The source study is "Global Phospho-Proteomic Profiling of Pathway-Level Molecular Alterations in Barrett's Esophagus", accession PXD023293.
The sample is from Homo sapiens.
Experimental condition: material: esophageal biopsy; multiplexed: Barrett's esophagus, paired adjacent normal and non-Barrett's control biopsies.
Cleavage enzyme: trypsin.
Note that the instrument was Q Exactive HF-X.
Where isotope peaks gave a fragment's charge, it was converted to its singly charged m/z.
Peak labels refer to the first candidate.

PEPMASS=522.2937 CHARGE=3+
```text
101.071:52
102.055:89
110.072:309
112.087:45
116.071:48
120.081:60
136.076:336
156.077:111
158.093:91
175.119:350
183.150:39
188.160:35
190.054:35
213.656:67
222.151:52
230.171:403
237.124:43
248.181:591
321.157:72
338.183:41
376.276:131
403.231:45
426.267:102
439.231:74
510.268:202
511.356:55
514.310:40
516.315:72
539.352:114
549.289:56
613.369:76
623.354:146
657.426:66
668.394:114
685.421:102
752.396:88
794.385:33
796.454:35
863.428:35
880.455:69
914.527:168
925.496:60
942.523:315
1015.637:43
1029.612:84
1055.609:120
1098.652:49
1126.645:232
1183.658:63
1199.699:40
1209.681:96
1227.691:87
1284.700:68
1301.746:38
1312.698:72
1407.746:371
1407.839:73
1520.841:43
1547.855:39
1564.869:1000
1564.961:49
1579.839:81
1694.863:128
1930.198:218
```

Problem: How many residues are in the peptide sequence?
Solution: Peptide length = 11 residues.

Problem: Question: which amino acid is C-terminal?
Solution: Arginine (R)

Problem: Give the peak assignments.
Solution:
ion	m/z
y1	175.12
y2	338.18
y3	439.23
y4	510.27
y5	623.35
y6	752.40
b6	942.52
b7	1055.61
b8	1126.65
b9	1227.69
y1-NH3	158.09
y2-NH3	321.16
b5-NH3	796.45
b6-NH3	925.50
b9-H2O	1209.68
a6	914.53
a8	1098.65
a9	1199.70
prec	1564.87
imm(E)	102.06
imm(R-NH3)	112.09
imm(Y)	136.08
intact tag	230.17

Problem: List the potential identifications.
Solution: [TMT6plex]-ARLENEIATYR - firm, 98%

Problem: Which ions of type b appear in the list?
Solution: b6, b7, b8 and b9.

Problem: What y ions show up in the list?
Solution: y1, y2, y3, y4, y5 and y6.

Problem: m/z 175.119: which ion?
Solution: At m/z 175.119: y1, corresponding to the last residue (R), charge 1+.

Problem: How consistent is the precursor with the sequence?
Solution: Taking 522.2930 as the calculated m/z, the error equals +1.3 ppm.